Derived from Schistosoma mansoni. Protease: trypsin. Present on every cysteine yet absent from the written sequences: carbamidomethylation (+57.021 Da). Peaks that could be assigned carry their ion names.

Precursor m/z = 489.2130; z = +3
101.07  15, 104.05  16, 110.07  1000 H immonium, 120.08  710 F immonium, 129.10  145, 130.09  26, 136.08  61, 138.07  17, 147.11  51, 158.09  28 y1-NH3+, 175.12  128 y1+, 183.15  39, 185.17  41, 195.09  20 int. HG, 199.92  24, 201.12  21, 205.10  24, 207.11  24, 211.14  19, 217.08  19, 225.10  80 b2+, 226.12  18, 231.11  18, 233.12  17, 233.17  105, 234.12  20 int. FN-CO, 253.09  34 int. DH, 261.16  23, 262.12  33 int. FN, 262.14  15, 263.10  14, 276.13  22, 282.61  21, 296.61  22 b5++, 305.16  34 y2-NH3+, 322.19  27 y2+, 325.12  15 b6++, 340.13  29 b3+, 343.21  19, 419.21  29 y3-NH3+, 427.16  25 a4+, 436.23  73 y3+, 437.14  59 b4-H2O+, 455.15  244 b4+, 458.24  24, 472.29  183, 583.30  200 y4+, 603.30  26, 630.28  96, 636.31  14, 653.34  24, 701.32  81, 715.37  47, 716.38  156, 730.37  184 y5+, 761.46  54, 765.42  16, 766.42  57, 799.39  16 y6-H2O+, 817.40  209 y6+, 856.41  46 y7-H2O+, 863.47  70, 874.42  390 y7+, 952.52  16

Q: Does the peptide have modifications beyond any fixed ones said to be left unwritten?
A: No modifications to list.

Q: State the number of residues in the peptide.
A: Residues: 12.

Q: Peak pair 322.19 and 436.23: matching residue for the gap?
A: gap=114.04; residue=asparagine (N); residue mass=114.04

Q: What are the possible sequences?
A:
#1 HSDDHGSFFNFR	99%

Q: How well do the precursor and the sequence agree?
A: The error is +0.1 ppm, given a calculated m/z of 489.2130.

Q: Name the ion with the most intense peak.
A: Identity of m/z 110.07: H immonium - the immonium ion of histidine.

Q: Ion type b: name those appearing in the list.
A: b2, b3, b4, b5 and b6.